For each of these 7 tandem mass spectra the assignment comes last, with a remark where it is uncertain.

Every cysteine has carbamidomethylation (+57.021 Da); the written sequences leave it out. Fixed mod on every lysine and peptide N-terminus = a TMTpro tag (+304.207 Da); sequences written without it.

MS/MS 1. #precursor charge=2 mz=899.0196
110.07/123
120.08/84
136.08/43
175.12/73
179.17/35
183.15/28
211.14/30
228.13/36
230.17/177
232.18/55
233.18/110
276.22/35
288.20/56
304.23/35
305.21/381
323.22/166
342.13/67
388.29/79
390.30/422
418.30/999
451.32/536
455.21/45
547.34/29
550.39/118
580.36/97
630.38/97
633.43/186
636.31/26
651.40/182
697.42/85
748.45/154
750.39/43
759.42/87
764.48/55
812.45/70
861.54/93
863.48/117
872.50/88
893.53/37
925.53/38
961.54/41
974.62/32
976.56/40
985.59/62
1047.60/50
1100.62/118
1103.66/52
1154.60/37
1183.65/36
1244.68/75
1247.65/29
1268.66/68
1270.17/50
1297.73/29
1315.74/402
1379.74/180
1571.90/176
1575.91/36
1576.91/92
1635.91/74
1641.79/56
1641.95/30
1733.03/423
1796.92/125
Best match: IPDEIIDM(+15.99)VK, probability 0.99
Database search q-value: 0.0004; Species: Python bivittatus
Peak annotations:
110.07/123 = n/a
120.08/84 = n/a
136.08/43 = n/a
175.12/73 = n/a
179.17/35 = n/a
183.15/28 = n/a
211.14/30 = n/a
228.13/36 = n/a
230.17/177 = n/a
232.18/55 = n/a
233.18/110 = n/a
276.22/35 = n/a
288.20/56 = n/a
304.23/35 = n/a
305.21/381 = tag ion
323.22/166 = n/a
342.13/67 = internal-PDE
388.29/79 = n/a
390.30/422 = a1
418.30/999 = b1
451.32/536 = y1
455.21/45 = internal-PDEI
547.34/29 = n/a
550.39/118 = y2
580.36/97 = n/a
630.38/97 = b3
633.43/186 = y3-CH4SO
636.31/26 = n/a
651.40/182 = n/a
697.42/85 = y3
748.45/154 = y4-CH4SO
750.39/43 = n/a
759.42/87 = b4
764.48/55 = n/a
812.45/70 = y4
861.54/93 = y5-CH4SO
863.48/117 = n/a
872.50/88 = b5
893.53/37 = n/a
925.53/38 = y5
961.54/41 = n/a
974.62/32 = y6-CH4SO
976.56/40 = n/a
985.59/62 = b6
1047.60/50 = n/a
1100.62/118 = b7
1103.66/52 = y7-CH4SO
1154.60/37 = n/a
1183.65/36 = b8-CH4SO
1244.68/75 = n/a
1247.65/29 = b8
1268.66/68 = n/a
1270.17/50 = n/a
1297.73/29 = n/a
1315.74/402 = y9-CH4SO
1379.74/180 = y9
1571.90/176 = n/a
1575.91/36 = n/a
1576.91/92 = n/a
1635.91/74 = n/a
1641.79/56 = n/a
1641.95/30 = n/a
1733.03/423 = n/a
1796.92/125 = n/a

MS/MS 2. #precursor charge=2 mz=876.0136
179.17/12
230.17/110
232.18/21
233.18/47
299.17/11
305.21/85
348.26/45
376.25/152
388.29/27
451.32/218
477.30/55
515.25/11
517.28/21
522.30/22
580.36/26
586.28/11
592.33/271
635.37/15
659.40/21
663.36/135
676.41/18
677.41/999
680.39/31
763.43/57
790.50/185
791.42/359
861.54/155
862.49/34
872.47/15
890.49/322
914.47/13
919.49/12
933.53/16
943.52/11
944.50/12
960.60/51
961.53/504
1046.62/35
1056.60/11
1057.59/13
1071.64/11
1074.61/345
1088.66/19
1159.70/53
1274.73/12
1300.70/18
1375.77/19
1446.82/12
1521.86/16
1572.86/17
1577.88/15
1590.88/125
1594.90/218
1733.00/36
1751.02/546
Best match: ATDAQVALPEK, probability 0.99
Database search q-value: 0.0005; Species: Python bivittatus
Peak annotations:
179.17/12 = n/a
230.17/110 = n/a
232.18/21 = n/a
233.18/47 = n/a
299.17/11 = internal-AQV
305.21/85 = tag ion
348.26/45 = a1
376.25/152 = b1
388.29/27 = n/a
451.32/218 = y1
477.30/55 = b2
515.25/11 = n/a
517.28/21 = n/a
522.30/22 = n/a
580.36/26 = y2
586.28/11 = n/a
592.33/271 = b3
635.37/15 = a4
659.40/21 = y3-H2O
663.36/135 = b4
676.41/18 = n/a
677.41/999 = y3
680.39/31 = n/a
763.43/57 = a5
790.50/185 = y4
791.42/359 = b5
861.54/155 = y5
862.49/34 = a6
872.47/15 = b6-H2O
890.49/322 = b6
914.47/13 = n/a
919.49/12 = n/a
933.53/16 = a7
943.52/11 = b7-H2O
944.50/12 = b7-NH3
960.60/51 = y6
961.53/504 = b7
1046.62/35 = a8
1056.60/11 = b8-H2O
1057.59/13 = b8-NH3
1071.64/11 = y7-NH3
1074.61/345 = b8
1088.66/19 = y7
1159.70/53 = y8
1274.73/12 = y9
1300.70/18 = b10
1375.77/19 = y10
1446.82/12 = n/a
1521.86/16 = n/a
1572.86/17 = n/a
1577.88/15 = n/a
1590.88/125 = n/a
1594.90/218 = n/a
1733.00/36 = n/a
1751.02/546 = p

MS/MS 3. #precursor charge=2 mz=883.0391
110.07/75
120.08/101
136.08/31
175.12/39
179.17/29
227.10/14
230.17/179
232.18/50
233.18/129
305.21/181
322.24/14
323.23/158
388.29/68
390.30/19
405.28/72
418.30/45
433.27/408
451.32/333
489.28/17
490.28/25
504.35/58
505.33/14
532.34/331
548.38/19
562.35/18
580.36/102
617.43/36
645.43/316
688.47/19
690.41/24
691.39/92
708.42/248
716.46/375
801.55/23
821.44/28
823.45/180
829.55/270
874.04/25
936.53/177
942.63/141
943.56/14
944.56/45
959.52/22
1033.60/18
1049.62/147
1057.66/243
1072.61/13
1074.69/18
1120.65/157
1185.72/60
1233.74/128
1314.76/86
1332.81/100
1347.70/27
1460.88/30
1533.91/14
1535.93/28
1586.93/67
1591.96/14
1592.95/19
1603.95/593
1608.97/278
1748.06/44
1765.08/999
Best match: QVLALLDQEK, probability 0.99
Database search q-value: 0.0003; Species: Python bivittatus
Peak annotations:
110.07/75 = n/a
120.08/101 = n/a
136.08/31 = n/a
175.12/39 = n/a
179.17/29 = n/a
227.10/14 = n/a
230.17/179 = n/a
232.18/50 = n/a
233.18/129 = n/a
305.21/181 = tag ion
322.24/14 = n/a
323.23/158 = n/a
388.29/68 = n/a
390.30/19 = n/a
405.28/72 = a1
418.30/45 = n/a
433.27/408 = b1
451.32/333 = y1
489.28/17 = n/a
490.28/25 = n/a
504.35/58 = a2
505.33/14 = n/a
532.34/331 = b2
548.38/19 = n/a
562.35/18 = y2-H2O
580.36/102 = y2
617.43/36 = a3
645.43/316 = b3
688.47/19 = a4
690.41/24 = y3-H2O
691.39/92 = y3-NH3
708.42/248 = y3
716.46/375 = b4
801.55/23 = a5
821.44/28 = n/a
823.45/180 = y4
829.55/270 = b5
874.04/25 = p-H2O++
936.53/177 = y5
942.63/141 = b6
943.56/14 = n/a
944.56/45 = n/a
959.52/22 = n/a
1033.60/18 = n/a
1049.62/147 = y6
1057.66/243 = b7
1072.61/13 = n/a
1074.69/18 = n/a
1120.65/157 = y7
1185.72/60 = b8
1233.74/128 = y8
1314.76/86 = b9
1332.81/100 = y9
1347.70/27 = n/a
1460.88/30 = n/a
1533.91/14 = n/a
1535.93/28 = n/a
1586.93/67 = n/a
1591.96/14 = n/a
1592.95/19 = n/a
1603.95/593 = n/a
1608.97/278 = n/a
1748.06/44 = n/a
1765.08/999 = p

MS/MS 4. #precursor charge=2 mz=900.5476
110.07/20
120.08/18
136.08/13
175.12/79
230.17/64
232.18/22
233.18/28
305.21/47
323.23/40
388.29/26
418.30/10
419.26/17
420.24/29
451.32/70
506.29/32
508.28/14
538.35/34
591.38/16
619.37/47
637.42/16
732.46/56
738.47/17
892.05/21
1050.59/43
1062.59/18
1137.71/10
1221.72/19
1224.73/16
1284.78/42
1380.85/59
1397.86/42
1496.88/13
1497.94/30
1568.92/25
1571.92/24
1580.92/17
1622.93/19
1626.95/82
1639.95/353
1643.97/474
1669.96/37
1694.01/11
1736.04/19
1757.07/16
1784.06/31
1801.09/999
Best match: DKITAFIVER, probability 0.90
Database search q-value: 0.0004
Peak annotations:
110.07/20 = n/a
120.08/18 = immonium F
136.08/13 = n/a
175.12/79 = y1
230.17/64 = n/a
232.18/22 = n/a
233.18/28 = n/a
305.21/47 = tag ion
323.23/40 = n/a
388.29/26 = n/a
418.30/10 = n/a
419.26/17 = n/a
420.24/29 = b1
451.32/70 = n/a
506.29/32 = n/a
508.28/14 = n/a
538.35/34 = n/a
591.38/16 = n/a
619.37/47 = n/a
637.42/16 = n/a
732.46/56 = n/a
738.47/17 = n/a
892.05/21 = n/a
1050.59/43 = n/a
1062.59/18 = n/a
1137.71/10 = b5
1221.72/19 = n/a
1224.73/16 = n/a
1284.78/42 = b6
1380.85/59 = y9
1397.86/42 = b7
1496.88/13 = n/a
1497.94/30 = n/a
1568.92/25 = n/a
1571.92/24 = n/a
1580.92/17 = n/a
1622.93/19 = n/a
1626.95/82 = n/a
1639.95/353 = n/a
1643.97/474 = n/a
1669.96/37 = n/a
1694.01/11 = n/a
1736.04/19 = n/a
1757.07/16 = n/a
1784.06/31 = n/a
1801.09/999 = n/a

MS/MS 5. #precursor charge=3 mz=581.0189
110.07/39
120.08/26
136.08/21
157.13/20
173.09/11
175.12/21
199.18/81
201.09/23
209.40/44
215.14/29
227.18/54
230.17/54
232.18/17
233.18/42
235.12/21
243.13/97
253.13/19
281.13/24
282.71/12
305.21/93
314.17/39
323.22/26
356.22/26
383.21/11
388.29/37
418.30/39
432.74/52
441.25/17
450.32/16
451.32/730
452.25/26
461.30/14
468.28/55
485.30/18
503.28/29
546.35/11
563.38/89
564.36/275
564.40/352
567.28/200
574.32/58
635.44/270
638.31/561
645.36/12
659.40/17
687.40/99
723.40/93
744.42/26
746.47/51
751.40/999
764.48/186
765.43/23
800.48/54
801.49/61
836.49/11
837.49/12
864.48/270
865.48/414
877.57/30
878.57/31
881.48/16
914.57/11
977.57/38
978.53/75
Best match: M(+15.99)DAILIEAIK, probability 0.99
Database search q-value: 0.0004; Species: Python bivittatus
Peak annotations:
110.07/39 = n/a
120.08/26 = n/a
136.08/21 = n/a
157.13/20 = n/a
173.09/11 = internal-EA-CO
175.12/21 = n/a
199.18/81 = internal-IL-CO
201.09/23 = internal-EA
209.40/44 = n/a
215.14/29 = internal-IE-CO
227.18/54 = internal-IL
230.17/54 = n/a
232.18/17 = n/a
233.18/42 = n/a
235.12/21 = n/a
243.13/97 = internal-IE
253.13/19 = n/a
281.13/24 = n/a
282.71/12 = y2++
305.21/93 = tag ion
314.17/39 = internal-IEA
323.22/26 = n/a
356.22/26 = internal-LIE
383.21/11 = n/a
388.29/37 = n/a
418.30/39 = n/a
432.74/52 = n/a
441.25/17 = n/a
450.32/16 = n/a
451.32/730 = y1
452.25/26 = b1
461.30/14 = n/a
468.28/55 = n/a
485.30/18 = n/a
503.28/29 = b2-CH4SO
546.35/11 = n/a
563.38/89 = n/a
564.36/275 = n/a
564.40/352 = y2
567.28/200 = b2
574.32/58 = b3-CH4SO
635.44/270 = y3
638.31/561 = b3
645.36/12 = n/a
659.40/17 = n/a
687.40/99 = b4-CH4SO
723.40/93 = a4
744.42/26 = n/a
746.47/51 = y4-H2O
751.40/999 = b4
764.48/186 = y4
765.43/23 = n/a
800.48/54 = b5-CH4SO
801.49/61 = n/a
836.49/11 = a5
837.49/12 = a5 isotope
864.48/270 = b5
865.48/414 = n/a
877.57/30 = y5
878.57/31 = y5 isotope
881.48/16 = n/a
914.57/11 = n/a
977.57/38 = b6
978.53/75 = n/a

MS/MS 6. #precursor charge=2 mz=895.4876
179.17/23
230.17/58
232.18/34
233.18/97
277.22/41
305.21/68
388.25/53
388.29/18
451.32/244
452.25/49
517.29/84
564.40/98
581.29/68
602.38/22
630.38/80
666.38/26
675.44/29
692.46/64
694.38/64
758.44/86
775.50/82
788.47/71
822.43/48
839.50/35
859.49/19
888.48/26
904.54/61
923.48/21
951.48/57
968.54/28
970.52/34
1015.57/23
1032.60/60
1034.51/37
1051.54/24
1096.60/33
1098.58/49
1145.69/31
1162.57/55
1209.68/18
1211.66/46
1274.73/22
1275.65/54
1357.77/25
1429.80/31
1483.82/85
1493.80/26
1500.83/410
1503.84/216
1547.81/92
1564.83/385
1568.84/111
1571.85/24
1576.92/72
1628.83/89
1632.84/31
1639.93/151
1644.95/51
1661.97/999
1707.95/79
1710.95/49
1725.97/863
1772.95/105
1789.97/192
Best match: M(+15.99)EIQEM(+15.99)QLK, probability 0.45; M(+15.99)ELQEM(+15.99)QLK, probability 0.40
Peak annotations for the first candidate:
179.17/23 = n/a
230.17/58 = n/a
232.18/34 = n/a
233.18/97 = n/a
277.22/41 = n/a
305.21/68 = tag ion
388.25/53 = n/a
388.29/18 = n/a
451.32/244 = y1
452.25/49 = b1
517.29/84 = b2-CH4SO
564.40/98 = y2
581.29/68 = b2
602.38/22 = n/a
630.38/80 = b3-CH4SO
666.38/26 = a3
675.44/29 = y3-NH3
692.46/64 = y3
694.38/64 = b3
758.44/86 = b4-CH4SO
775.50/82 = y4-CH4SO
788.47/71 = n/a
822.43/48 = b4
839.50/35 = y4
859.49/19 = n/a
888.48/26 = n/a
904.54/61 = y5-CH4SO
923.48/21 = a5
951.48/57 = b5
968.54/28 = y5
970.52/34 = n/a
1015.57/23 = n/a
1032.60/60 = y6-CH4SO
1034.51/37 = b6-CH4SO
1051.54/24 = n/a
1096.60/33 = y6
1098.58/49 = n/a
1145.69/31 = y7-CH4SO
1162.57/55 = b7-CH4SO
1209.68/18 = y7
1211.66/46 = n/a
1274.73/22 = y8-CH4SO
1275.65/54 = b8-CH4SO
1357.77/25 = n/a
1429.80/31 = n/a
1483.82/85 = n/a
1493.80/26 = n/a
1500.83/410 = n/a
1503.84/216 = n/a
1547.81/92 = n/a
1564.83/385 = n/a
1568.84/111 = n/a
1571.85/24 = n/a
1576.92/72 = n/a
1628.83/89 = n/a
1632.84/31 = n/a
1639.93/151 = n/a
1644.95/51 = n/a
1661.97/999 = n/a
1707.95/79 = n/a
1710.95/49 = n/a
1725.97/863 = n/a
1772.95/105 = n/a
1789.97/192 = p

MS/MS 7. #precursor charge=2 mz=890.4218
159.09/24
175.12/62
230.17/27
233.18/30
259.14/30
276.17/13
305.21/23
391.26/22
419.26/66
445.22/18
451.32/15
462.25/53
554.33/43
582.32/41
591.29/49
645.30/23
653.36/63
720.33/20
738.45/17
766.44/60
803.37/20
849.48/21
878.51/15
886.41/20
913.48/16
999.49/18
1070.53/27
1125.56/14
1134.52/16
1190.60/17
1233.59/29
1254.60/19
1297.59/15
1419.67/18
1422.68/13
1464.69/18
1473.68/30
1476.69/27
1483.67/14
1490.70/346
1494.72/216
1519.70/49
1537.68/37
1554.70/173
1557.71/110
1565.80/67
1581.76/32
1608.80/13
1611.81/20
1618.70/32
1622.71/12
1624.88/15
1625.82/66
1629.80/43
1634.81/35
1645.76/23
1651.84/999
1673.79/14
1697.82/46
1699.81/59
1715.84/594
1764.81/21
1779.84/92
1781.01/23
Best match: NYALM(+15.99)M(+15.99)EEWTR, probability 0.90
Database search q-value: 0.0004; Species: Python bivittatus
Peak annotations:
159.09/24 = immonium W
175.12/62 = y1
230.17/27 = n/a
233.18/30 = n/a
259.14/30 = y2-NH3
276.17/13 = y2
305.21/23 = tag ion
391.26/22 = a1
419.26/66 = b1
445.22/18 = y3-NH3
451.32/15 = n/a
462.25/53 = y3
554.33/43 = a2
582.32/41 = b2
591.29/49 = y4
645.30/23 = n/a
653.36/63 = b3
720.33/20 = y5
738.45/17 = a4
766.44/60 = b4
803.37/20 = y6-CH4SO
849.48/21 = b5-CH4SO
878.51/15 = n/a
886.41/20 = n/a
913.48/16 = b5
999.49/18 = n/a
1070.53/27 = n/a
1125.56/14 = b7-CH4SO
1134.52/16 = y9-CH4SO
1190.60/17 = n/a
1233.59/29 = n/a
1254.60/19 = b8-CH4SO
1297.59/15 = y10-CH4SO
1419.67/18 = n/a
1422.68/13 = n/a
1464.69/18 = n/a
1473.68/30 = n/a
1476.69/27 = n/a
1483.67/14 = n/a
1490.70/346 = n/a
1494.72/216 = n/a
1519.70/49 = n/a
1537.68/37 = n/a
1554.70/173 = n/a
1557.71/110 = n/a
1565.80/67 = n/a
1581.76/32 = n/a
1608.80/13 = n/a
1611.81/20 = n/a
1618.70/32 = n/a
1622.71/12 = n/a
1624.88/15 = n/a
1625.82/66 = n/a
1629.80/43 = n/a
1634.81/35 = n/a
1645.76/23 = n/a
1651.84/999 = n/a
1673.79/14 = n/a
1697.82/46 = n/a
1699.81/59 = n/a
1715.84/594 = n/a
1764.81/21 = n/a
1779.84/92 = p
1781.01/23 = n/a

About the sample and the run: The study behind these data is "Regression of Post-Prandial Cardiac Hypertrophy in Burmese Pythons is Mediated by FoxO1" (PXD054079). Biological source: Python bivittatus. Digestion of the proteins employed trypsin. Instrument used: Q Exactive HF-X. Fragment peaks have been charge-reduced to 1+ wherever their charge could be determined.